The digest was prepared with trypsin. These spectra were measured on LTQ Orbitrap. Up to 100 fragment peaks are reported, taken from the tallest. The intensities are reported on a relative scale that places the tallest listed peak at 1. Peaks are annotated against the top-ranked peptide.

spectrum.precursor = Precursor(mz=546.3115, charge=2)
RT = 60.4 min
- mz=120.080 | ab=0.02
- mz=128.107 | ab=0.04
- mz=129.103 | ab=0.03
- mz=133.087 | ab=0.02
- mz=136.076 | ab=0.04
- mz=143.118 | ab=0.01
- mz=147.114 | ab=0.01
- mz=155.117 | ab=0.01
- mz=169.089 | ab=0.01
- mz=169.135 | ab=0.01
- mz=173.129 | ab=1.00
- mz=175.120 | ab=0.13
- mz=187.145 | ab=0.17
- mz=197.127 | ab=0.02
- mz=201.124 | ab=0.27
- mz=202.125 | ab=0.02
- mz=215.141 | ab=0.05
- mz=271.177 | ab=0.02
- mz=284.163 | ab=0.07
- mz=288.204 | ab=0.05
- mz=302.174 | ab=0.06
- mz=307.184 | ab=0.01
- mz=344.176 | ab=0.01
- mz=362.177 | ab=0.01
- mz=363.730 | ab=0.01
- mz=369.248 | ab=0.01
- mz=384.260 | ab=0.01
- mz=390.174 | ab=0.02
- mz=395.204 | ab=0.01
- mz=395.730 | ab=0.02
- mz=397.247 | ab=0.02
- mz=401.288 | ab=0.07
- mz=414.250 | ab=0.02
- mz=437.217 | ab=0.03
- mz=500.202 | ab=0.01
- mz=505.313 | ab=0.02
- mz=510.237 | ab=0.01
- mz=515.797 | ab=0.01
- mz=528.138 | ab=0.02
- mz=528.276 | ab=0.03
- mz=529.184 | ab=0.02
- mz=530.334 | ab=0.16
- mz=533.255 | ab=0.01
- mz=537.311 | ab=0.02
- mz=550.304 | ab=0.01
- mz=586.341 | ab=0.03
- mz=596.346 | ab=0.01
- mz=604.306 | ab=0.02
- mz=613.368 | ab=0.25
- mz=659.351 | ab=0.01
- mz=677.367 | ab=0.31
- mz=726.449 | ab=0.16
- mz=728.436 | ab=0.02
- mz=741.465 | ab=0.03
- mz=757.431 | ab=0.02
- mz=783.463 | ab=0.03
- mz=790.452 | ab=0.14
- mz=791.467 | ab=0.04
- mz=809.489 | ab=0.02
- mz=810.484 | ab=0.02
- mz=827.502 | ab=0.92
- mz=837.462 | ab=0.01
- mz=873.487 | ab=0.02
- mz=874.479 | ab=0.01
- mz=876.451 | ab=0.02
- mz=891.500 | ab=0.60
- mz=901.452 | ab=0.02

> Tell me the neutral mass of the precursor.
1090.608 Da, which is the difference m/z − 1.00728 multiplied by 2.

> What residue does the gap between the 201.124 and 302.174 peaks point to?
The gap equals 101.050 and corresponds to threonine (T), which has a residue mass of 101.048.

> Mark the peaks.
mz,ion
175.12,y1 +R
288.20,y2 +I
401.29,y3 +L
530.33,y4 +E
677.37,y5 +M[+15.9949]
790.45,y6 +L
395.73,y6++
891.50,y7 +T
201.12,b2 +TV
302.17,b3 +T
271.18,y2-NH3
384.26,y3-NH3
613.37,y5-CH4SO
659.35,y5-H2O
726.45,y6-CH4SO
363.73,y6-CH4SO++
827.50,y7-CH4SO
873.49,y7-H2O
874.48,y7-NH3
284.16,b3-H2O
397.25,b4-H2O
173.13,a2
537.31,parent-H2O++
187.15,internal-TL-CO
197.13,internal-TL-H2O
215.14,internal-TL
362.18,internal-TLM[+15.9949]
390.17,internal-LM[+15.9949]E

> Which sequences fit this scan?
TVTLM[+15.9949]ELIR
Estimated probability: 0.99